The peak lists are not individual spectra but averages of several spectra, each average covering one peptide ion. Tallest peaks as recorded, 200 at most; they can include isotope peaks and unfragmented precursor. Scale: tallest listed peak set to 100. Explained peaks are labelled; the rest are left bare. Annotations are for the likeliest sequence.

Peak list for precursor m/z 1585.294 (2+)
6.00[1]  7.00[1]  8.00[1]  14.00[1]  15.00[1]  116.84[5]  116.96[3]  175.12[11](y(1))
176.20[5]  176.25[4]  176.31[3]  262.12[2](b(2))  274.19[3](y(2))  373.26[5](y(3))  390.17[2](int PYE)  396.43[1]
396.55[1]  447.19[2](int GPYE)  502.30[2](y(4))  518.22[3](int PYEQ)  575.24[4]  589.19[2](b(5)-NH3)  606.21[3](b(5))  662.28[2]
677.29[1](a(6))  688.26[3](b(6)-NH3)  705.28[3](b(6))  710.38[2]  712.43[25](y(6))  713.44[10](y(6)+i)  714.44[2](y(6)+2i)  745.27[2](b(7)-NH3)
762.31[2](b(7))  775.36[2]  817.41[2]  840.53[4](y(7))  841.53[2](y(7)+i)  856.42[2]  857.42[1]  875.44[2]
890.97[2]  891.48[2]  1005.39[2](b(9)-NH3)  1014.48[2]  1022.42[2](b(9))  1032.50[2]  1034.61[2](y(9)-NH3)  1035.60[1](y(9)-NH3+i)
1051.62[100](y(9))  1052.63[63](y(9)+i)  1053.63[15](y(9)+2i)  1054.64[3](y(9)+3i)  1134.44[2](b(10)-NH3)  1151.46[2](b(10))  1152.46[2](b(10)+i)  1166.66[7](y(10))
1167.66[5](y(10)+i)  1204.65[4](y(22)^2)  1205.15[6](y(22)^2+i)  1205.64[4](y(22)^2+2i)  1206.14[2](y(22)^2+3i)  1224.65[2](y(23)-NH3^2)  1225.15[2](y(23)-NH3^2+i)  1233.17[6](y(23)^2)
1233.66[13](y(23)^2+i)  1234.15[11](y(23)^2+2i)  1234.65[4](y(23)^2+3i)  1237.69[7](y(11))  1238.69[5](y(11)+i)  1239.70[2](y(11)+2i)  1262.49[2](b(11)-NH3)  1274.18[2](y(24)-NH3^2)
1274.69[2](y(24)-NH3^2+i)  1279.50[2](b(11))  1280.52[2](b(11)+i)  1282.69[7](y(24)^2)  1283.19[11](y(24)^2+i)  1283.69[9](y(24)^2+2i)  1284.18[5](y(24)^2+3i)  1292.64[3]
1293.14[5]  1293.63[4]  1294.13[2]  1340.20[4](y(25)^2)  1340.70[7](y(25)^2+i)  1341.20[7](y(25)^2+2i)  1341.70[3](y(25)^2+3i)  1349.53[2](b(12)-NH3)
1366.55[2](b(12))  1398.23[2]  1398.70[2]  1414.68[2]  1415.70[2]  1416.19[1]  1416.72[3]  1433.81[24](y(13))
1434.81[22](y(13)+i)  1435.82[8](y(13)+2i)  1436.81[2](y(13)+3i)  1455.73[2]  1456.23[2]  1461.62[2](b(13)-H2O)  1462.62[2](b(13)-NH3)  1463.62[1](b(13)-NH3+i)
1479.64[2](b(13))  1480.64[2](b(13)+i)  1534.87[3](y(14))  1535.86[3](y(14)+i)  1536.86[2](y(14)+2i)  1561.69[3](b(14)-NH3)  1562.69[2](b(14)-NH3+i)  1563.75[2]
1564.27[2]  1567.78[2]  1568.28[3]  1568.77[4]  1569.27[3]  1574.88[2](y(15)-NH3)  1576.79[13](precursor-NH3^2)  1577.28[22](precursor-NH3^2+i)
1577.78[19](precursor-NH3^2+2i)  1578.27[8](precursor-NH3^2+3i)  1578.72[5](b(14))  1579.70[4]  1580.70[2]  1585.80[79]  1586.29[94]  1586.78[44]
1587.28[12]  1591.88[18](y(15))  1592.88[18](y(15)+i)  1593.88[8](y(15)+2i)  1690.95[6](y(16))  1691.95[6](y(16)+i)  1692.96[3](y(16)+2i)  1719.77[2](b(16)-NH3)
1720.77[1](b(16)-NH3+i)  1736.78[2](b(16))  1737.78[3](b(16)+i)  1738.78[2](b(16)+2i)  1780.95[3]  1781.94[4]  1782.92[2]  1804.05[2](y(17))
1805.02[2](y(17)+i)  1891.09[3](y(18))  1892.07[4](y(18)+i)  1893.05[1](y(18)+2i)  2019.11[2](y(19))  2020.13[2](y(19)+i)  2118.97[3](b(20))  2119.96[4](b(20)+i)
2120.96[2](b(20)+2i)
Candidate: NFNDDVGPYEQSLVGTPVADPNKPLEVVR (confidence 99%)
Modified residues: none
Formula: C140H217N37O47
Calculated monoisotopic mass: 3168.5728 Da
Matched intensity: 66%
Bond coverage: 22 of 28
Taxon: Escherichia coli

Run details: Species: Escherichia coli. Fragmentation method: HCD.